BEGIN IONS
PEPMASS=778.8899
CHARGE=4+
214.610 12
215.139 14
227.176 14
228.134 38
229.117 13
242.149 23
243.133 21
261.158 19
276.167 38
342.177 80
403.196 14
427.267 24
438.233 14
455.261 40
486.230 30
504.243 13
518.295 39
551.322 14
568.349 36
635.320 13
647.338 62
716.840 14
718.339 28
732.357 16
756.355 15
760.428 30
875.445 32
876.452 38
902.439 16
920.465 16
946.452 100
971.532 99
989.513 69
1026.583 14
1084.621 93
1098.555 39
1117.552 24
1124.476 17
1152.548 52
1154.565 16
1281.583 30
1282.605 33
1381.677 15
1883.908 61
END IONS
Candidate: SPATM[Oxidation]TILDIGIPTGFTVEYNDLEELTR
Probability: 90%
Modifications: oxidation on M5; Molecular formula: C137H218N32O48S; Theoretical neutral mass: 3111.5322 Da; Share of listed intensity explained: 46%; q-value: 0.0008; From protein: Complement C3a.1 precursor (c3a.1, A0A8M1P7C1); Residues: 1378-1405; Order not fixed by the main ion series: S1-I7, L8-D9, I10-I12, P13-V18, Y20-N21, E25-L26, T27-R28
Fragment assignments:
* 215.139 = int TI
* 227.176 = int IL
* 228.134 = a3
* 229.117 = int LD
* 243.133 = int LE
* 276.167 = y2
* 403.196 = int PTGF
* 438.233 = y7^2
* 504.243 = int PTGFT
* 518.295 = y4
* 647.338 = y5
* 718.339 = b7
* 732.357 = y12-18^2
* 760.428 = y6
* 875.445 = y7
* 946.452 = b9
* 1098.555 = b11-18
* 1152.548 = y9
* 1281.583 = y10
* 1883.908 = y16

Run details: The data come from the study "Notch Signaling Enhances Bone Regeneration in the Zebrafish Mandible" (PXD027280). The sample is from Danio rerio. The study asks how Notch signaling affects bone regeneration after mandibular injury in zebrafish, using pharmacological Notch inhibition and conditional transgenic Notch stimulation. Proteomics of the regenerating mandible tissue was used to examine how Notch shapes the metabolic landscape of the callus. Sample conditions: material: regenerating mandible tissue. Protease for the digest: trypsin. Mass spectrometer used: Q Exactive HF. Where isotope peaks gave a fragment's charge, it was converted to its singly charged m/z.